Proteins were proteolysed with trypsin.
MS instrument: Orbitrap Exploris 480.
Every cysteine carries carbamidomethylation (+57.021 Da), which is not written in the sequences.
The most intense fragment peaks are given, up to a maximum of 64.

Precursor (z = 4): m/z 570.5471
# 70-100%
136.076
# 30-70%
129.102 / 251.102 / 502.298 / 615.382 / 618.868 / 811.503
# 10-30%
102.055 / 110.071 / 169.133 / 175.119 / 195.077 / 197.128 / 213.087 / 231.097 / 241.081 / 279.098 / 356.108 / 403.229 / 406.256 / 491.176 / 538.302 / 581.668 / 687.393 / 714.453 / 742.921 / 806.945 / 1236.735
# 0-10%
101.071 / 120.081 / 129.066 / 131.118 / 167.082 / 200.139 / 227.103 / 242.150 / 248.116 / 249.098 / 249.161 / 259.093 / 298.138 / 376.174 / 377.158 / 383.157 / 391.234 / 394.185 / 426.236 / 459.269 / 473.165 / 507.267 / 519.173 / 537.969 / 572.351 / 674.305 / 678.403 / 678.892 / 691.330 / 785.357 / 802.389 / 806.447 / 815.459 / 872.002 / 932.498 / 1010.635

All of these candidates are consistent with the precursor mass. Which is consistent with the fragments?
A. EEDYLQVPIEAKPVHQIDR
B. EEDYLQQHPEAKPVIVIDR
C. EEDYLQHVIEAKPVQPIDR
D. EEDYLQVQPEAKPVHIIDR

(B)

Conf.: firm, 99%
Fragment annotation: imm. Q (101.071), a_1 (102.055), imm. H (110.071), imm. Y (136.076), PV-CO internal (169.133), y_1 (175.119), PV internal (197.128), AK internal (200.139), PE internal (227.103), a_2 (231.097), b_2-H2O (241.081), LQ internal (242.150), DY-CO internal (251.102), b_2 (259.093), DY internal (279.098), PEA internal (298.138), b_3-H2O (356.108), QQH internal (394.185), y_3 (403.229), y_7²⁺ (406.256), PEAK internal (426.236), y_4 (502.298), LQQH internal (507.267), b_4-H2O (519.173), y_15³⁺ (581.668), y_5 (615.382), y_11²⁺ (618.868), y_12-NH3²⁺ (678.892), y_12²⁺ (687.393), y_6 (714.453), y_13-NH3²⁺ (742.921), y_14-H2O²⁺ (806.447), y_14-NH3²⁺ (806.945), y_7 (811.503), y_14²⁺ (815.459), y_15²⁺ (872.002), y_9 (1010.635), y_11 (1236.735)